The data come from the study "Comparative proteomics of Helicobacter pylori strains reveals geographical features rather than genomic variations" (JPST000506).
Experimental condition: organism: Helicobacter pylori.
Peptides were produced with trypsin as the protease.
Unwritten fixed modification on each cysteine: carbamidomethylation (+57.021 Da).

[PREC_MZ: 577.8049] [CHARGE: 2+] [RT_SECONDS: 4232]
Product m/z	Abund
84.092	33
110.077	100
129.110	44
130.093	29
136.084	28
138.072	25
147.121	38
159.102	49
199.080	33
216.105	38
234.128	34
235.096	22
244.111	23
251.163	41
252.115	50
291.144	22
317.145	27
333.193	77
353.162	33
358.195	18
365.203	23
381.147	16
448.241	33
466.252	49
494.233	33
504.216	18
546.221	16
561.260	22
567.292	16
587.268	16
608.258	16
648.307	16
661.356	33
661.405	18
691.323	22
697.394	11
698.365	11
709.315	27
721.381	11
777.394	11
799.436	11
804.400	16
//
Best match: NELHNTIWK
Confidence: 90%
PTMs: none
Calculated monoisotopic mass: 1153.5880 Da
Cleavages seen: 3 of 8
Observed mass: 1153.595 Da
Annotated peaks: y2 at 333.193 | b4 at 494.233 | y5 at 661.356 | b6 at 709.315 | b6-H2O at 691.323 | b7-H2O at 804.400